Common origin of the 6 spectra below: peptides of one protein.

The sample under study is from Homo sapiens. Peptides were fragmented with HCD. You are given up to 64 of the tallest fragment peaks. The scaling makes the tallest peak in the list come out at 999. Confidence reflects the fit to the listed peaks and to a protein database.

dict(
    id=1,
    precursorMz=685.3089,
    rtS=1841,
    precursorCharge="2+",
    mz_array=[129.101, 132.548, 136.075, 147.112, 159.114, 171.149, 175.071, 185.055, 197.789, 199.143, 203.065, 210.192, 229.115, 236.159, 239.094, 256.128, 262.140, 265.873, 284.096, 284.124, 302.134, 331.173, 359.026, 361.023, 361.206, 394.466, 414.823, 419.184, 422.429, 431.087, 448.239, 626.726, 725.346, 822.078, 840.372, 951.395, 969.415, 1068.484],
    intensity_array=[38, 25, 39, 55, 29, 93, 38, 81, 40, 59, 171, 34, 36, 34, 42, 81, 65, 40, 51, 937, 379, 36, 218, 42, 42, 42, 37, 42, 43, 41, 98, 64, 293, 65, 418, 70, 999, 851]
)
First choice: DSVVEDYNSVDK - near certain
Identified fragments:
  129.101 y1-H2O
  136.075 Y immonium
  147.112 y1
  171.149 internal-VV-CO
  175.071 a2
  185.055 b2-H2O
  199.143 internal-VV
  203.065 b2
  262.140 y2
  284.124 b3-H2O
  302.134 b3
  361.206 y3
  448.239 y4
  725.346 y6
  840.372 y7
  951.395 y8-H2O
  969.415 y8
  1068.484 y9

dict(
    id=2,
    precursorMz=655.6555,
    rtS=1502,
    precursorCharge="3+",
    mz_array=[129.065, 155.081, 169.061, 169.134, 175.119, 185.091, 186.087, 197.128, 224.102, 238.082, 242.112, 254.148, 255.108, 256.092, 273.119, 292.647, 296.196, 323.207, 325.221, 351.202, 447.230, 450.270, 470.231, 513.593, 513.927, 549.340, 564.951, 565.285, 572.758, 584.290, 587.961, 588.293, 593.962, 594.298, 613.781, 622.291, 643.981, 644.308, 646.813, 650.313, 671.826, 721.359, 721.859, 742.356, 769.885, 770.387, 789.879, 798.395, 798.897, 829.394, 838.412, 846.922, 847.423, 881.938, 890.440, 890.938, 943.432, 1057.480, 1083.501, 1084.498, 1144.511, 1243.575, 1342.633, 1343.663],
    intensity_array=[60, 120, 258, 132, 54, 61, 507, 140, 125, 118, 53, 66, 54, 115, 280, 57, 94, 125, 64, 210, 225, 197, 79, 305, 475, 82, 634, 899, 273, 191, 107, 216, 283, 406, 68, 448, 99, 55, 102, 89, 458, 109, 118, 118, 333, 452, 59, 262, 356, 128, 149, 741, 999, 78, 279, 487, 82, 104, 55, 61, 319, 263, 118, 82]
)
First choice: GQSPGPVVVSNNSSAHGSQR - near certain
Identified fragments:
  155.081 internal-PG
  169.061 b2-NH3
  169.134 internal-PV-CO
  175.119 y1
  185.091 internal-SP
  186.087 b2
  197.128 internal-PV
  224.102 internal-SPG-H2O
  242.112 internal-SPG
  254.148 internal-GPV
  255.108 b3-H2O
  256.092 b3-NH3
  273.119 b3
  292.647 y5²⁺
  296.196 internal-PVV
  351.202 internal-PGPV
  447.230 y4
  450.270 internal-PGPVV
  549.340 internal-PGPVVV
  564.951 y17³⁺
  565.285 y17³⁺ 13C
  572.758 y11²⁺
  584.290 y5
  593.962 y18³⁺
  594.298 y18³⁺ 13C
  613.781 y12-NH3²⁺
  622.291 y12²⁺
  671.826 y13²⁺
  721.359 y14²⁺
  721.859 y14²⁺ 13C
  742.356 y7
  769.885 y15²⁺
  770.387 y15²⁺ 13C
  789.879 y16-NH3²⁺
  798.395 y16²⁺
  798.897 y16²⁺ 13C
  829.394 y8
  838.412 y17-NH3²⁺
  846.922 y17²⁺
  847.423 y17²⁺ 13C
  890.440 y18²⁺
  890.938 y18²⁺ 13C
  943.432 y9
  1057.480 y10
  1144.511 y11
  1243.575 y12
  1342.633 y13

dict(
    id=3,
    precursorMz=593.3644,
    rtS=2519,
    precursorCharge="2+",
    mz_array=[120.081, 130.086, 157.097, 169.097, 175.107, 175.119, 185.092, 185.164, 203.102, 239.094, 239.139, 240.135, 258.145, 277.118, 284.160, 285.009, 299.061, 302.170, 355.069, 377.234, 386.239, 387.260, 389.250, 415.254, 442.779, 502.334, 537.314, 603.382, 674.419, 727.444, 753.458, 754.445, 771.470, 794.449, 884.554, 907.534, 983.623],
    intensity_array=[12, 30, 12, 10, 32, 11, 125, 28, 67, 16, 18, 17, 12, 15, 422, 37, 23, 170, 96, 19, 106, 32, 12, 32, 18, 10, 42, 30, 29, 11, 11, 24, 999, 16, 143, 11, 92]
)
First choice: TTVIPATLTIR - near certain
Identified fragments:
  169.097 internal-PA
  175.107 a2
  175.119 y1
  185.092 b2-H2O
  203.102 b2
  284.160 b3-H2O
  302.170 b3
  377.234 y7-H2O²⁺
  386.239 y7²⁺
  387.260 a4
  389.250 y3
  415.254 b4
  442.779 y8²⁺
  502.334 y4
  603.382 y5
  674.419 y6
  753.458 y7-H2O
  754.445 y7-NH3
  771.470 y7
  884.554 y8
  983.623 y9

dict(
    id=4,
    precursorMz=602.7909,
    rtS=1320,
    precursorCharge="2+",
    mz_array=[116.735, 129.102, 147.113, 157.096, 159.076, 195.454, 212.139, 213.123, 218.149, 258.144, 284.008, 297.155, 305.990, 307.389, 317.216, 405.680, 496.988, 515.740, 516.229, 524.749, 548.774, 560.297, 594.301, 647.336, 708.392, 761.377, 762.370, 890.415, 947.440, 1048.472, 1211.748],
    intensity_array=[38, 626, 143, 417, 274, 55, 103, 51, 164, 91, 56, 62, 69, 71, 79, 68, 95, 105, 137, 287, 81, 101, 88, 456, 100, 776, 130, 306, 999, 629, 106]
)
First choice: GVTGENSNEVAK - near certain
Identified fragments:
  129.102 a2
  147.113 y1
  157.096 b2
  159.076 internal-TG
  218.149 y2
  258.144 b3
  297.155 b4-H2O
  317.216 y3
  515.740 y10-H2O²⁺
  516.229 y10-NH3²⁺
  524.749 y10²⁺
  560.297 y5
  647.336 y6
  761.377 y7
  890.415 y8
  947.440 y9
  1048.472 y10

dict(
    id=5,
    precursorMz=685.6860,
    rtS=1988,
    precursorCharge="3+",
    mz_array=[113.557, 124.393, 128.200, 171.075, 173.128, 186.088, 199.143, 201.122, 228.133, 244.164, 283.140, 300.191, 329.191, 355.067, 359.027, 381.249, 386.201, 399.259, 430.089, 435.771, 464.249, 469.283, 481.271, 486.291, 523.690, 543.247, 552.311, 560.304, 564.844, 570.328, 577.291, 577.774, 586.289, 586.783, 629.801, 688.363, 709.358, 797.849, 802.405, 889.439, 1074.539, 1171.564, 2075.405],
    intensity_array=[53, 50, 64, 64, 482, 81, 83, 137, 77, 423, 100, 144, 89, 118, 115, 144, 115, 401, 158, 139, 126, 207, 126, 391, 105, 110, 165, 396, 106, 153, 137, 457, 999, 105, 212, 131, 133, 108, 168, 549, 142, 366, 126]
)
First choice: SLGQLAVQSPGQSNQTTNPK - near certain
Identified fragments:
  173.128 a2
  186.088 internal-GQ
  201.122 b2
  228.133 internal-VQ
  244.164 y2
  283.140 internal-PGQ
  386.201 b4
  481.271 b5-H2O
  552.311 b6-H2O
  560.304 y5
  570.328 b6
  577.291 y11-H2O²⁺
  577.774 y11-NH3²⁺
  586.289 y11²⁺
  629.801 y12²⁺
  688.363 y6
  802.405 y7
  889.439 y8
  1171.564 y11

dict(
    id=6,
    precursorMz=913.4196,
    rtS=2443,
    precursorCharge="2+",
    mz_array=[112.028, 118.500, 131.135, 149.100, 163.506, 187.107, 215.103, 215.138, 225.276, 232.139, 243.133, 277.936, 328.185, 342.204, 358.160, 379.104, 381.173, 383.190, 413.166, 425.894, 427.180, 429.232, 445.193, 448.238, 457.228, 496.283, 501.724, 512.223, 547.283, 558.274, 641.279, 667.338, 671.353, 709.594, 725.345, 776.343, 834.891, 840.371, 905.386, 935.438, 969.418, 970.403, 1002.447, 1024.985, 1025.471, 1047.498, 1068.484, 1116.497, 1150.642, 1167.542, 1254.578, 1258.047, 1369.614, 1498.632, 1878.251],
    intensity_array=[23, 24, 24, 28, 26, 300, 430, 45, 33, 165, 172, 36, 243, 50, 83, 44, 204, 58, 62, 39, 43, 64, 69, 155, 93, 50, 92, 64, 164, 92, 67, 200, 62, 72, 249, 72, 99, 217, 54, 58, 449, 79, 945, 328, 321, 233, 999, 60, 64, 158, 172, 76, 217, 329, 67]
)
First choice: DVIEDSVVEDYNSVDK - near certain
Identified fragments:
  187.107 a2
  215.103 b2
  215.138 internal-IE-CO
  243.133 internal-IE
  328.185 b3
  342.204 internal-VIE
  358.160 internal-IED
  429.232 a4
  445.193 internal-IEDS
  448.238 y4
  457.228 b4
  641.279 b6-H2O
  725.345 y6
  840.371 y7
  969.418 y8
  1068.484 y9
  1167.542 y10
  1254.578 y11
  1369.614 y12
  1498.632 y13

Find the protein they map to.
Pogo transposable element with ZNF domain (POGZ, Q7Z3K3).

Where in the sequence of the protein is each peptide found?
DVIEDSVVEDYNSVDK (23-38), DSVVEDYNSVDK (27-38), TTVIPATLTIR (228-238), SLGQLAVQSPGQSNQTTNPK (266-285), GVTGENSNEVAK (308-319), GQSPGPVVVSNNSSAHGSQR (331-350).

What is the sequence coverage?
Coverage = 79/1410 residues = 6%.